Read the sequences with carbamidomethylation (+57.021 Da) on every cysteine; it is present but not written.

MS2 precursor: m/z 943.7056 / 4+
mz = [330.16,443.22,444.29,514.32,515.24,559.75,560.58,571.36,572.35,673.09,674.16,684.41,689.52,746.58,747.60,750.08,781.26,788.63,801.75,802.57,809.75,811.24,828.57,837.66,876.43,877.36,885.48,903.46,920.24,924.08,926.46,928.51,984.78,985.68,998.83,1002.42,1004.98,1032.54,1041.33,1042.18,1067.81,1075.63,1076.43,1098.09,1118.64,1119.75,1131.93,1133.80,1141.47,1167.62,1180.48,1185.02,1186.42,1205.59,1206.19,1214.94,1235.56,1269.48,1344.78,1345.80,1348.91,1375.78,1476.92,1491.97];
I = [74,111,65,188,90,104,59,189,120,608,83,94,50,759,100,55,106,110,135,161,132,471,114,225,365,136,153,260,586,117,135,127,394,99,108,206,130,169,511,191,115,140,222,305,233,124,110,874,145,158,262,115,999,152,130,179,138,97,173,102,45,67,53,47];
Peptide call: DTGTGDTLCGEKN[+0.9840]DIILESMEFPEPVIHLSVEPK (prob. 35%); else DTGTGDTLCGEKNDIILESMEFPEPVIHLSVEPK with an M+1 precursor (prob. 10%); else anything else (prob. 55%)
The extra dalton could be deamidation or an isotope peak.
Measured neutral mass: 3770.793 Da
Peak labels (first sequence):
- y(12)++, 673.09
- y(13)++, 746.58
- y(14)++, 811.24
- y(15)++, 876.43
- y(16)++, 920.24
- y(17)++, 984.78
- y(18)++, 1041.33
- b(20)++, 1076.43
- y(10), 1118.64
- y(10) iso1, 1119.75
- b(21)++, 1141.47
- b(22)-H2O++, 1205.59
- b(22)++, 1214.94
- b(12), 1235.56
- y(22)++, 1269.48
- y(12), 1344.78
- y(12) iso1, 1345.80
- y(13), 1491.97

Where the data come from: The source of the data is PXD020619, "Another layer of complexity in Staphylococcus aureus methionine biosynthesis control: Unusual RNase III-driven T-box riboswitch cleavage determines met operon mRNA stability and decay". The specimen is from Staphylococcus aureus subsp. aureus str. Newman. Sample details: strain: Newman; material: cells; medium: chemically defined medium without methionine; treatment: methionine addition after methionine deprivation; dose: 10 mM methionine. Enzymatic digestion was performed using trypsin. Fragments were measured at unit resolution, so match them within 0.5 m/z.